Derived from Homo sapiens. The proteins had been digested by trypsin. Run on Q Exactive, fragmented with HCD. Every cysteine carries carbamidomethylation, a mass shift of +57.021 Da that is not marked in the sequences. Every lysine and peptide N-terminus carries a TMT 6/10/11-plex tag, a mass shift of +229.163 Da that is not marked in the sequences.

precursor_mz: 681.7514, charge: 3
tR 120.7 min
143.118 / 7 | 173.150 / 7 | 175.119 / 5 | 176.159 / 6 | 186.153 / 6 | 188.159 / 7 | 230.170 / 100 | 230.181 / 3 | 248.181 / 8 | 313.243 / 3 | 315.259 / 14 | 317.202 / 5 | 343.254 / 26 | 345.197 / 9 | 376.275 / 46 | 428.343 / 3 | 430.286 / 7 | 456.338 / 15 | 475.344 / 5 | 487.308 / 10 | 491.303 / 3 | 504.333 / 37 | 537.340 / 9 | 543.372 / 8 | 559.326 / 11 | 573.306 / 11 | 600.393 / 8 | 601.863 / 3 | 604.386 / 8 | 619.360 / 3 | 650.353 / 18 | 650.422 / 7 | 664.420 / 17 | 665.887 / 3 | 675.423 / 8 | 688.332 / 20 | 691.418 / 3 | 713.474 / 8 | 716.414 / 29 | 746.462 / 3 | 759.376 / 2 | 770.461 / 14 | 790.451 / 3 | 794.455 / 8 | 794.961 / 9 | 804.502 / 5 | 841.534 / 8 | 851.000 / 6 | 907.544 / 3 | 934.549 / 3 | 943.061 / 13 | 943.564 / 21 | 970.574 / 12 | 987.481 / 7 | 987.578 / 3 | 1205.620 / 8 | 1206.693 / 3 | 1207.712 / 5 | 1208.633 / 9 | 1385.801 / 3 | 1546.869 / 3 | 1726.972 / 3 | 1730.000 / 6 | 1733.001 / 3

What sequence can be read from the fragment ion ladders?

The neutral mass is 2042.232 Da for the 3+ precursor at m/z 681.7514.

In the y series, reading runs from the C-terminus and begins at water plus a proton (19.018):
y1 376.275: +357.257 = K(+229.16)
y2 504.333: +128.058 = Q
y3 619.360: +115.027 = D
y4 716.414: +97.054 = P
The last y ion falls 1326.83 short of MH+, which corresponds to a gap, left open

b series, N-terminal residue first, counted from a proton (1.007):
b1 343.254: +342.247 = L/I with the terminal +229.16
b2 456.338: +113.084 = L/I
b3 543.372: +87.034 = S
b4 600.393: +57.021 = G
b5 713.474: +113.081 = L/I
b6 841.534: +128.060 = Q
b7 970.574: +129.040 = E

Joining the ladders at b 970.574 and y 716.414: 357.26 = K(+229.16)

The spectrum matches LLSGLQEKPDQK, whose calculated mass is 2042.234 Da. Caveat: nothing in these steps tells L from I.

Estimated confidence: confident
Peaks accounted for: 376.28: y(1)+, 504.33: y(2)+, 619.36: y(3)+, 716.41: y(4)+, 537.34: y(5)++, 601.86: y(6)++, 665.89: y(7)++, 794.46: y(10)++, 851.00: y(11)++, 343.25: b(1)+, 456.34: b(2)+, 543.37: b(3)+, 600.39: b(4)+, 713.47: b(5)+, 841.53: b(6)+, 970.57: b(7)+, 664.42: b(8)++, 770.46: b(10)++, 487.31: y(2)-NH3+, 315.26: a(1)+, 428.34: a(2)+, 230.17: intact tag, 794.96: y(10)++ isotope